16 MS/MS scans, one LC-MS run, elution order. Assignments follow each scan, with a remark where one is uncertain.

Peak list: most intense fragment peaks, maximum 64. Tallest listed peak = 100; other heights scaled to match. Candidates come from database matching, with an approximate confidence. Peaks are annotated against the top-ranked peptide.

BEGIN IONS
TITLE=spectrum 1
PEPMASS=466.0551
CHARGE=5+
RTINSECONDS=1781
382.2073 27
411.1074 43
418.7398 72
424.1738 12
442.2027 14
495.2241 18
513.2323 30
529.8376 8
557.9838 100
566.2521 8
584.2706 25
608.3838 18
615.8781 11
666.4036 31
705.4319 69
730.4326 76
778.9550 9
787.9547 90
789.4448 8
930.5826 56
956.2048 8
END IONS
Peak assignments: 608.3838 (y6), 705.4319 (y7), 930.5826 (y9), 529.8376 (y10 2+), 615.8781 (y12 2+), 666.4036 (y13 2+), 730.4326 (y15 2+), 787.9547 (y16 2+), 557.9838 (y17 3+), 513.2323 (b6), 584.2706 (b7), 778.9550 (y16-H2O 2+), 495.2241 (b6-H2O), 566.2521 (b7-H2O), 382.2073 (int. PAAAA)
Possible identities:
1. DSPAAAAAPDGATATKPKPPPIGPK - 90%

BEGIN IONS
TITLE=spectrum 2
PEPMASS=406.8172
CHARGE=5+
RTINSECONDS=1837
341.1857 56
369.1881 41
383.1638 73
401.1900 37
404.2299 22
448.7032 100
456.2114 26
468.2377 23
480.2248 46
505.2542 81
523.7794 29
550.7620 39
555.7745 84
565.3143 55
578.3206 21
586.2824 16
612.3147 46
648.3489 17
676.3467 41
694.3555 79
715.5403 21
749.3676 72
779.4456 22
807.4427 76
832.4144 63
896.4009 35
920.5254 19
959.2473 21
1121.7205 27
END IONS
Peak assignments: 456.2114 (y4), 749.3676 (y7), 896.4009 (y8), 448.7032 (y8 2+), 505.2542 (y9 2+), 555.7745 (y10 2+), 612.3147 (y11 2+), 807.4427 (b7), 920.5254 (b8), 779.4456 (a7), 369.1881 (int. DRP)
Possible identities:
1. LEDRPPVITIM[Oxidation]GHVDHGK - 90%

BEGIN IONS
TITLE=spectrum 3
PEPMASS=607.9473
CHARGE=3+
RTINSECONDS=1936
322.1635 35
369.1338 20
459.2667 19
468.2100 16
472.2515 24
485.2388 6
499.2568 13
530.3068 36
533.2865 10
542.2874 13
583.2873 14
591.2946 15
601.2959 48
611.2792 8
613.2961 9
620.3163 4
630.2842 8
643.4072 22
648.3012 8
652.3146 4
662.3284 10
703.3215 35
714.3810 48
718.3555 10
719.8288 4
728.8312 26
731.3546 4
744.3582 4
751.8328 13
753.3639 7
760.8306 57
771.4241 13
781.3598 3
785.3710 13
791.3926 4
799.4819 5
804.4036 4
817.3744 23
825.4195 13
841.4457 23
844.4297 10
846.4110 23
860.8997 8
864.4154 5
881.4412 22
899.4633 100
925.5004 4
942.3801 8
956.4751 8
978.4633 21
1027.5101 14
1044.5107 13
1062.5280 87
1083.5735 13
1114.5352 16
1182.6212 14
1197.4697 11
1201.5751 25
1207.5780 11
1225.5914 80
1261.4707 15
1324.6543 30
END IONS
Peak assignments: 591.2946 (y5), 841.4457 (y7), 956.4751 (y8), 1027.5101 (y9), 1114.5352 (y10), 1201.5751 (y11), 601.2959 (y11 2+), 703.3215 (y13 2+), 760.8306 (y14 2+), 817.3744 (y15 2+), 860.8997 (y16 2+), 728.8312 (y14-CH4SO 2+), 751.8328 (y14-H2O 2+)
Possible identities:
1. TSLDGM[Oxidation]SSADHLSEDLK - 99%

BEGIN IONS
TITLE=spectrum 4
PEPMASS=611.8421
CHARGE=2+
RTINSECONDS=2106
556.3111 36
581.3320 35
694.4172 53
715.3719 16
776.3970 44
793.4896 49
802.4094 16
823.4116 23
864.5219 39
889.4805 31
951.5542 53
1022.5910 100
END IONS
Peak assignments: 581.3320 (y5), 694.4172 (y6), 793.4896 (y7), 864.5219 (y8), 951.5542 (y9), 1022.5910 (y10)
Possible identities:
1. AEASAVLFTSVK - 99%

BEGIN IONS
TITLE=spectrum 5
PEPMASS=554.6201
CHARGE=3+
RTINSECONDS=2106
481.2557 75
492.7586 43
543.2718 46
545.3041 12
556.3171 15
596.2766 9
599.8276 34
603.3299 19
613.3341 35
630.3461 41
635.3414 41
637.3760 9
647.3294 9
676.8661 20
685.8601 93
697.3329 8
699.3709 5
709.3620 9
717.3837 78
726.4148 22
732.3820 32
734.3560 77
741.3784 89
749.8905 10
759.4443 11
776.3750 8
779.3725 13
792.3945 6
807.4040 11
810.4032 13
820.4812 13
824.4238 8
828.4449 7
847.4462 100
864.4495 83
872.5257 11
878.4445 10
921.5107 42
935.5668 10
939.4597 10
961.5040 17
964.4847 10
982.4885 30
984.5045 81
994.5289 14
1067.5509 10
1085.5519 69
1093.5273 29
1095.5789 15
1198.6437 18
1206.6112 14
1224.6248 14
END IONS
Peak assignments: 647.3294 (y5), 734.3560 (y6), 847.4462 (y7), 984.5045 (y8), 492.7586 (y8 2+), 1085.5519 (y9), 543.2718 (y9 2+), 1198.6437 (y10), 599.8276 (y10 2+), 635.3414 (y11 2+), 685.8601 (y12 2+), 749.8905 (y13 2+), 1067.5509 (y9-H2O), 676.8661 (y12-H2O 2+), 741.3784 (y13-NH3 2+)
Possible identities:
1. YQTALTHLSEELEK - 99%

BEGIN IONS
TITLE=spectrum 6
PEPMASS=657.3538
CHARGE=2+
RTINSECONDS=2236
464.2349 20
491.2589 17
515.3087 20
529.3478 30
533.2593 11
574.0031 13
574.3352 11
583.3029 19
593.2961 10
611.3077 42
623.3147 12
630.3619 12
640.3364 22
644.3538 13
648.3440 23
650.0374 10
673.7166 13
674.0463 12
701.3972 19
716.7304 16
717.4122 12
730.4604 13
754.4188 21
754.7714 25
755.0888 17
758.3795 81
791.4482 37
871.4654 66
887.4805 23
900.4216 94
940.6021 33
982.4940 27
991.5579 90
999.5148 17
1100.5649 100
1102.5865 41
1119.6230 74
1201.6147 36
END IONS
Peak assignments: 529.3478 (y4), 791.4482 (y6), 991.5579 (y8), 1119.6230 (y9), 1102.5865 (y9-NH3), 648.3440 (prec-H2O 2+)
Possible identities:
1. GHQSLFDQLLR - 90%

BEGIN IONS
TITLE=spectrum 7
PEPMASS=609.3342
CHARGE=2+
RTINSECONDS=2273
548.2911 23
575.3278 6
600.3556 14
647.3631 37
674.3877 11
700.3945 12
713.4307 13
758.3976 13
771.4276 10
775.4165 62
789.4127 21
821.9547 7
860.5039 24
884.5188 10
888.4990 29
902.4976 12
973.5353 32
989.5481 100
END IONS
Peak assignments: 548.2911 (y4), 647.3631 (y5), 775.4165 (y6), 888.4990 (y7), 989.5481 (y8), 758.3976 (y6-NH3)
Possible identities:
1. EVTLQVMLER - 99%

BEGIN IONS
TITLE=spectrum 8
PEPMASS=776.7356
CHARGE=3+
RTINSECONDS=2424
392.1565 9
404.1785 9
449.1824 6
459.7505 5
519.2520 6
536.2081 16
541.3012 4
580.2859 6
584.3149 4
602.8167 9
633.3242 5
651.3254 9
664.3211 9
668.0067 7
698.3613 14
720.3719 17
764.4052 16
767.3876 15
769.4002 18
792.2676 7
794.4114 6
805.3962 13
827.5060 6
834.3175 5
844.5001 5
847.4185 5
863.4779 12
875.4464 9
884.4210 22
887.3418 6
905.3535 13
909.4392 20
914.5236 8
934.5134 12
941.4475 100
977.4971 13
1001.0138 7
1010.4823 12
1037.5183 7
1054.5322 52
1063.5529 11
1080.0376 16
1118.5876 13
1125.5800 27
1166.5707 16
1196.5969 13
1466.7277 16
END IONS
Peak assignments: 794.4114 (y7), 909.4392 (y8), 1037.5183 (y9), 1166.5707 (y10), 633.3242 (y11 2+), 580.2859 (b6), 651.3254 (b7), 764.4052 (b8), 863.4779 (b9), 934.5134 (b10), 1063.5529 (b11)
Possible identities:
1. AVSAHNALVAEVEKDVNASFEK - 90%

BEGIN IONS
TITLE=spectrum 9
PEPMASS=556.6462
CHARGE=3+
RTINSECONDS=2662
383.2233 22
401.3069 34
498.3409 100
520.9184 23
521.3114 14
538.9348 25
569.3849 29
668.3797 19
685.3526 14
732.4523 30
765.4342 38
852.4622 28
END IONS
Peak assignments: 521.3114 (y4), 668.3797 (y5), 765.4342 (y6), 383.2233 (y6 2+), 852.4622 (y7)
Possible identities:
1. FLINGGTISPFLFNK - 90%

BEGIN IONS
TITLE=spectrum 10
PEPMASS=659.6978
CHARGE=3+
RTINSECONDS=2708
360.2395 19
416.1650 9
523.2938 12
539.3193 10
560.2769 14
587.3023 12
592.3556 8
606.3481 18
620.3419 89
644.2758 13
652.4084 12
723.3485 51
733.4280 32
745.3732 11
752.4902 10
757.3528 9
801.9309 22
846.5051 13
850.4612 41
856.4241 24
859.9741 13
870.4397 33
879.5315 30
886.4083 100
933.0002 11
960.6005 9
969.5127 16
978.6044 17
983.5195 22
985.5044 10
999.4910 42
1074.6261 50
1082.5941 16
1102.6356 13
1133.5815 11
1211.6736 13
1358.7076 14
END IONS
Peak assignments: 560.2769 (y4), 723.3485 (y5), 886.4083 (y6), 999.4910 (y7), 539.3193 (b5), 652.4084 (b6), 879.5315 (b8), 978.6044 (b9), 960.6005 (b9-H2O)
Possible identities:
1. LPVQTIVQVLYYEQQR - 90%

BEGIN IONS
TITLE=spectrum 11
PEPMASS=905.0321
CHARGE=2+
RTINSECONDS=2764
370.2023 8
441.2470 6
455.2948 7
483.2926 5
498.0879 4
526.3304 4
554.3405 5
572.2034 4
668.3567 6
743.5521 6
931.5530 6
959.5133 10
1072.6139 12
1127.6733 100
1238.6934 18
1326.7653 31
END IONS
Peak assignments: 931.5530 (y9), 1127.6733 (y11), 1326.7653 (y13), 483.2926 (b6), 554.3405 (b7), 1238.6934 (y12-NH3)
Possible identities:
1. GIIGAAAQPVSGVLDLLSK - 60%

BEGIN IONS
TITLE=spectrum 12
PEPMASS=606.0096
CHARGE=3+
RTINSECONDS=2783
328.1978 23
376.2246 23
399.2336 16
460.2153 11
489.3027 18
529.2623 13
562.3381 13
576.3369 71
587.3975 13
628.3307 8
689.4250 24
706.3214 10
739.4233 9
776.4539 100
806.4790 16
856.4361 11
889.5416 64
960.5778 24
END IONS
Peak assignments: 376.2246 (y3), 489.3027 (y4), 576.3369 (y5), 689.4250 (y6), 776.4539 (y7), 889.5416 (y8), 960.5778 (y9), 856.4361 (b8)
Possible identities:
1. DLVALTNEALSISITQK - 90%

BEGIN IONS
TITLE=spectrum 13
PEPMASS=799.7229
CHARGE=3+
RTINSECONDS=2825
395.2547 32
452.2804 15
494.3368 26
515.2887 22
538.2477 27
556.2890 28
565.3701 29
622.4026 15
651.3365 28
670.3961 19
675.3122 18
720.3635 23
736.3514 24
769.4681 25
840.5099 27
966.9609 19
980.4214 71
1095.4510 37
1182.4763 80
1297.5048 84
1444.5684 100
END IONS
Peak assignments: 736.3514 (y7), 980.4214 (y9), 1095.4510 (y10), 1182.4763 (y11), 1297.5048 (y12), 1444.5684 (y13), 670.3961 (b6), 769.4681 (b7), 840.5099 (b8), 494.3368 (int. PALLV), 565.3701 (int. PALLVA)
Possible identities:
1. FQPALLVAIFDSDEDSDSSNVK - 90%

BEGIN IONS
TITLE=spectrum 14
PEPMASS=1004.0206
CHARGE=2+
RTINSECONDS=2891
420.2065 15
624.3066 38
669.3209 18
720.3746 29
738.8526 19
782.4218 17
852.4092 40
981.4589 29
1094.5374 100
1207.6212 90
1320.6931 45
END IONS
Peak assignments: 420.2065 (y4), 624.3066 (y6), 852.4092 (y8), 981.4589 (y9), 1094.5374 (y10), 1207.6212 (y11), 1320.6931 (y12), 669.3209 (b6-H2O)
Possible identities:
1. ETTLNQLLIELDGFDTGK - 90%

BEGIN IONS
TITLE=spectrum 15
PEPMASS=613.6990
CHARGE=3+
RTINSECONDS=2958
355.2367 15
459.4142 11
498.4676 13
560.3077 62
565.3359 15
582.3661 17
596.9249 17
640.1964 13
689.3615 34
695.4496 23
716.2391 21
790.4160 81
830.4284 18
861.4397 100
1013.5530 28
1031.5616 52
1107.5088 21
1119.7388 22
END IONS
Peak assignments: 560.3077 (y5), 689.3615 (y6), 790.4160 (y7), 861.4397 (y8), 1031.5616 (y10), 582.3661 (b6), 695.4496 (b7), 1013.5530 (y10-H2O), 565.3359 (b6-NH3), 355.2367 (int. ALVA)
Possible identities:
1. LNALVALIGIATEGNTIR - 90%

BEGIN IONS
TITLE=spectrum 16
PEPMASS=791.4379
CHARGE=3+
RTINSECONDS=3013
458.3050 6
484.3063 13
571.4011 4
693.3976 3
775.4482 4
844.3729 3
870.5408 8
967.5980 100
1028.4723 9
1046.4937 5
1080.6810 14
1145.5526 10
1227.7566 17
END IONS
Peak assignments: 458.3050 (y4), 571.4011 (y5), 870.5408 (y8), 967.5980 (y9), 484.3063 (y9 2+), 1080.6810 (y10), 1227.7566 (y11), 1046.4937 (b10), 1145.5526 (b11), 1028.4723 (b10-H2O)
Possible identities:
1. VLVSEEGMSNVFLPGELIGLLR - 90%

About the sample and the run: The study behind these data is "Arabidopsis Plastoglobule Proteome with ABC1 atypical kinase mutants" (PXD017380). Sampled organism(s): Arabidopsis thaliana. The study asks how loss of ABC1 atypical kinases changes the protein composition of chloroplast plastoglobules and thylakoids in Arabidopsis. Wild type and null mutants abc1k1, abc1k3 and abc1k6 were grown on soil, and plastoglobule and thylakoid proteins were separated on two gels (biological replicates). Each lane was cut into gel slices and analysed by label-free LC-MS/MS. Recorded for this sample: strain: Col-0; time: 2.5 weeks growth; medium: soil, 16 hour photoperiod. Digestion of the proteins employed trypsin. Which instrument? Q Exactive.